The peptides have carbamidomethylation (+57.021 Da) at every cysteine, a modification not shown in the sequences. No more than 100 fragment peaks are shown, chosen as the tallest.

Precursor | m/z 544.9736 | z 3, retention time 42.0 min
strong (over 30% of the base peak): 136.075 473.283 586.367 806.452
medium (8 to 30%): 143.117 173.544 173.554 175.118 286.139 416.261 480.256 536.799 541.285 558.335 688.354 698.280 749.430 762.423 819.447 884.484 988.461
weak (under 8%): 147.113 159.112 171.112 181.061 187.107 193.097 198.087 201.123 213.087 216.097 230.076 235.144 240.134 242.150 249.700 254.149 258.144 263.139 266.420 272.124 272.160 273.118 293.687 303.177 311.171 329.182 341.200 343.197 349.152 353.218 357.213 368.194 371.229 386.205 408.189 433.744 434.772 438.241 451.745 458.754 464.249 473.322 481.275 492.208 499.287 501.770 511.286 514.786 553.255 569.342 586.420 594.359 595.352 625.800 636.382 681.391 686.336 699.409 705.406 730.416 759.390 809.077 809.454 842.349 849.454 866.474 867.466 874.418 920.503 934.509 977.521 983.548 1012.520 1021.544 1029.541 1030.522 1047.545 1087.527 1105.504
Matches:
1. EKIQLSQGYLGLQR, 0.99
Theoretical neutral mass: 1631.8995 Da
Bond coverage: 12 of 13
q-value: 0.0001
Protein match: 2'-5'-oligoadenylate synthase-like protein 1 (Oasl1, Q8VI94)
Species: Mus musculus
Precursor neutral mass: 1631.899 Da
Residues whose order the peaks leave open: E1-K2
What each peak is: 136.08: Imm-Y; 175.12: y1+; 198.09: int SQ-H2O; 201.12: int LS; 216.10: int SQ; 240.13: b2-H2O+; 242.15: int IQ; 258.14: b2+; 273.12: int SQG; 293.69: y5++; 303.18: y2+; 311.17: int QLS-H2O; 329.18: int QLS; 341.20: b6-H2O++; 349.15: int QGY; 353.22: b3-H2O+; 371.23: b3+; 386.21: int LSQG; 416.26: y3+; 433.74: b8-H2O++; 473.28: y4+; 481.28: b4-H2O+; 499.29: b4+; 569.34: y5-NH3+; 586.37: y5+; 594.36: b5-H2O+; 681.39: b6-H2O+; 699.41: b6+; 749.43: y6+; 806.45: y7+; 809.45: b7-H2O+; 866.47: b8-H2O+; 884.48: b8+; 934.51: y8+; 1021.54: y9+; 1029.54: b9-H2O+; 1030.52: b9-NH3+; 1047.55: b9+
Probably co-isolated: LGDVYVNDAFGTAHR/3 at m/z 545.60, with 171.11: b2+; 286.14: b3+; 541.29: y5+; 688.35: y6+; 759.39: y7+; 874.42: y8+; 988.46: y9+; 1087.53: y10+

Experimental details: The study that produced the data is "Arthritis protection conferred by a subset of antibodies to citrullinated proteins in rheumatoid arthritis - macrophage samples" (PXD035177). The sample derives from Mus musculus. Experimental condition: material: macrophage protein extract; treatment: LPS stimulation overnight; dose: 500 ng/ml LPS; extract: immunoprecipitation with biotinylated monoclonal antibody. Proteins were subjected to digestion with trypsin. The peptide ions were fragmented by HCD; the mass spectrometer was Orbitrap Fusion Lumos.